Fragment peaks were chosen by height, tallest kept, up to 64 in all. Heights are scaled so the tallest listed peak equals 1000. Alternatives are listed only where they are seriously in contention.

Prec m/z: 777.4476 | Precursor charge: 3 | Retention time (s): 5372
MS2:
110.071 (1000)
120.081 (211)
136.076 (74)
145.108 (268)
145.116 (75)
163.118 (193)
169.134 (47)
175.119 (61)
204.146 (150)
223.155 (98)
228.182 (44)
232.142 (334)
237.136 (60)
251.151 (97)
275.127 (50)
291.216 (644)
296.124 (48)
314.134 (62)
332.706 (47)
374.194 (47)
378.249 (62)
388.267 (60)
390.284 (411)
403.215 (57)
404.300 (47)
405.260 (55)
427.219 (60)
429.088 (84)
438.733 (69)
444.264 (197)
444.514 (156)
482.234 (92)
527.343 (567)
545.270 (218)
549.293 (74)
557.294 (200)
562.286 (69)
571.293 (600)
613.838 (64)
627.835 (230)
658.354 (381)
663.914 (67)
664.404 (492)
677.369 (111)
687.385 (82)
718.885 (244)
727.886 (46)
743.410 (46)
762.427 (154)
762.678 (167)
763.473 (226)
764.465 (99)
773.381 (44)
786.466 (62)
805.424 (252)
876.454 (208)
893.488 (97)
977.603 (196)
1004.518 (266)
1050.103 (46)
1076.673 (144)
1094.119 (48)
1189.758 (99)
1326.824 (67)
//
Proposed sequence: (itraq4)-SPSELFAQHIVTIVHHVK(itraq4) (confidence 0.99)
Elemental formula: C102[13C]6H172N28[15N]2O27
Mass error: +2.6 ppm
Cleavages seen: 15 of 17
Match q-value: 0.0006
Organism: Homo sapiens
Measured neutral mass: 2329.321 Da
Stretches of unproven order: P2-E4
Identified fragments: {"Imm-H": 110.071, "Imm-F": 120.081, "cleaved tag": 145.108, "a(1)": 204.146, "int(HI-CO)": 223.155, "b(1)": 232.142, "int(VH)": 237.136, "int(HI)": 251.151, "int(HH)": 275.127, "y(1)": 291.216, "int(PSE-H2O)": 296.124, "int(PSE)": 314.134, "y(4) 2+": 332.706, "int(VHH)": 374.194, "y(2)": 390.284, "int(PSEL)": 427.219, "y(3)": 527.343, "b(4)": 545.270, "b(9)-H2O 2+": 562.286, "b(9) 2+": 571.293, "b(10) 2+": 627.835, "b(5)": 658.354, "y(10) 2+": 663.914, "y(4)": 664.404, "b(11) 2+": 677.369, "b(12)-H2O 2+": 718.885, "b(12) 2+": 727.886, "y(5)": 763.473, "y(5) 13C": 764.465, "b(6)": 805.424, "b(7)": 876.454, "b(15)-H2O 2+": 893.488, "y(7)": 977.603, "b(8)": 1004.518, "y(17) 2+": 1050.103, "y(8)": 1076.673, "y(9)": 1189.758, "y(10)": 1326.824}

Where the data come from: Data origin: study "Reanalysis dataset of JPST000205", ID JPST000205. Derived from Homo sapiens. The sample: strain: HCT116; material: cells; health: colorectal cancer; itraq mix: metastatic clone (116, 117) vs non-metastatic parent clone (114, 115). Digestion protease: trypsin. What were the spectra measured on? LTQ Orbitrap Velos.